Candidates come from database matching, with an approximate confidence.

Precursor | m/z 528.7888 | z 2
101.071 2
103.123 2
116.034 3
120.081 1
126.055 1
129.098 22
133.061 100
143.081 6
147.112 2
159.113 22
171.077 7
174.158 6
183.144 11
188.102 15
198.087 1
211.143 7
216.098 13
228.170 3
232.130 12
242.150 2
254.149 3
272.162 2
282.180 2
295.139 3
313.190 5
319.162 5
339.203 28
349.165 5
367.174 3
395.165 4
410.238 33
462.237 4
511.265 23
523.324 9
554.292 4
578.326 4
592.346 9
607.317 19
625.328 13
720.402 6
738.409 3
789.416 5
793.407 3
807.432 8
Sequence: NTPIQAISVN, 0.99
Molecular formula: C45H77N13O16
Explained peaks: y1 = 133.061, int(PIQA) = 410.238, int(PIQ) = 339.203, b6-18 = 607.317, a2 = 188.102, b2 = 216.098, b6 = 625.328, y2 = 232.130, int(PIQAI) = 523.324, b8-18 = 807.432, int(PI) = 211.143, b7-18 = 720.402, y3 = 319.162, b5 = 554.292, b7 = 738.409, int(AIS-18) = 254.149, b3-18 = 295.139, y1-17 = 116.034, Q immonium = 101.071, int(IQ) = 242.150, int(AIS) = 272.162, b2-18 = 198.087

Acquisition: Cleaved with trypsin.